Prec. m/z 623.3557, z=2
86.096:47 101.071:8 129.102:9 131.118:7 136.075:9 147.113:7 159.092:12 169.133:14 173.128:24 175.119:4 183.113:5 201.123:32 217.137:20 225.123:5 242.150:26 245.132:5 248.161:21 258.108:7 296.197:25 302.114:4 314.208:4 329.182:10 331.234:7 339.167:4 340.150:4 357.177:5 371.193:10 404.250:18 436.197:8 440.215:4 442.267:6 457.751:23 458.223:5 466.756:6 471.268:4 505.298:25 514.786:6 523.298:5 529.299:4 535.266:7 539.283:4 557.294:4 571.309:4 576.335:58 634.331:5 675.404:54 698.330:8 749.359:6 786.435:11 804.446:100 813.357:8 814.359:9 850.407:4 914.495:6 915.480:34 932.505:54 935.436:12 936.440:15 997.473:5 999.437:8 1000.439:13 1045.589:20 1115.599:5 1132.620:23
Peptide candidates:
- LSLQEVATGVTK (confidence 99%)
Modified residues: none
Monoisotopic mass: 1244.6976 Da
Intensity explained: 76%
Bond coverage: 10 of 11
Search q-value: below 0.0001
Stretches of unproven order: G9-V10
Matched peaks: [(147.113, "y1"), (248.161, "y2"), (404.250, "y4"), (505.298, "y5"), (576.335, "y6"), (675.404, "y7"), (804.446, "y8"), (932.505, "y9"), (466.756, "y9++"), (1045.589, "y10"), (523.298, "y10++"), (1132.620, "y11"), (201.123, "b2"), (314.208, "b3"), (442.267, "b4"), (571.309, "b5"), (129.102, "y1-H2O"), (786.435, "y8-H2O"), (914.495, "y9-H2O"), (915.480, "y9-NH3"), (457.751, "y9-H2O++"), (514.786, "y10-NH3++"), (1115.599, "y11-NH3"), (183.113, "b2-H2O"), (296.197, "b3-H2O"), (173.128, "a2"), (242.150, "int(LQ)"), (258.108, "int(QE)"), (329.182, "int(SLQ)"), (339.167, "int(QEV-H2O)"), (357.177, "int(QEV)"), (371.193, "int(LQE)"), (458.223, "int(SLQE)"), (86.096, "imm L/I"), (101.071, "imm Q")]
Probably mixed in: IMWDYVGM(+15.99)GR, charge 2, m/z 622.28; its peaks: y1 175.119, b2 245.132, y4 436.197, y5 535.266, y6 698.330, y7 813.357, y8 999.437

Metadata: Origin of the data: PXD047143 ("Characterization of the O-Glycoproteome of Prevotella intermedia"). The biological material was derived from Prevotella intermedia ATCC 25611 = DSM 20706. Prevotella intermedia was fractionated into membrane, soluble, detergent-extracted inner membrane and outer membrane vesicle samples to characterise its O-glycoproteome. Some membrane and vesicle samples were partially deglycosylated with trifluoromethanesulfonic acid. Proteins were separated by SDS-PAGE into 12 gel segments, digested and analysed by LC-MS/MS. Digested with trypsin. Instrument for these spectra: Orbitrap Fusion Lumos.